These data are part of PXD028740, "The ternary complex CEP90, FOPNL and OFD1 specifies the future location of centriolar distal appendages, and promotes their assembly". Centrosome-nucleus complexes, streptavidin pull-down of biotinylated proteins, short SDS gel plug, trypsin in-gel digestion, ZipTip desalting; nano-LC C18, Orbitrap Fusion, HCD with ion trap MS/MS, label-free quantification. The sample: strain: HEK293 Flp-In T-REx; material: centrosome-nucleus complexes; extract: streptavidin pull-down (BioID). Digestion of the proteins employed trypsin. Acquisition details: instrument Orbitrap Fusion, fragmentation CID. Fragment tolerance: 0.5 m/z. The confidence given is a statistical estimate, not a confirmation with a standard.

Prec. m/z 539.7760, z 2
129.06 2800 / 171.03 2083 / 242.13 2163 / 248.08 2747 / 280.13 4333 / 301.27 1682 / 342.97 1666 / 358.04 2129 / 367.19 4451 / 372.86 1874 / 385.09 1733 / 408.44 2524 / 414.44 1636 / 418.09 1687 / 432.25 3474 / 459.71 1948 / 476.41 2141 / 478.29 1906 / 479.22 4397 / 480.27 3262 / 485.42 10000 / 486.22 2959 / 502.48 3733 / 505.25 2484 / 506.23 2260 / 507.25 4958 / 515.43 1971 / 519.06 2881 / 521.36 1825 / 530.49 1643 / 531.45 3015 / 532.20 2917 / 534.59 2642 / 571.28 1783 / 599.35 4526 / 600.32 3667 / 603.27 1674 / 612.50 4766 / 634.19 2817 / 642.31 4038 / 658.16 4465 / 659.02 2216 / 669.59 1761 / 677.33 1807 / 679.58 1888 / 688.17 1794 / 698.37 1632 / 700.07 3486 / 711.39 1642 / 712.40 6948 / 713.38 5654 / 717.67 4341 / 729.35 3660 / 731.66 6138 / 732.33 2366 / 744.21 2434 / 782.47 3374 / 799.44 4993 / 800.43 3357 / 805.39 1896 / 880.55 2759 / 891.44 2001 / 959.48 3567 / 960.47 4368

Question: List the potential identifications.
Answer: LKEDILSC[Carbamidomethyl]T (0.99)

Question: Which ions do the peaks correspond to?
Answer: b2+ at 242.13, y2+ at 280.13, y3+ at 367.19, y4+ at 480.27, b5+ at 599.35, b6+ at 712.40, b7+ at 799.44, b8+ at 959.48

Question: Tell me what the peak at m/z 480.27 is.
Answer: m/z 480.27 is labelled y4+, which refers to the last 4 residues (LSCT), charge 1+.

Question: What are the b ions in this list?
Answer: b2, b5, b6, b7 and b8.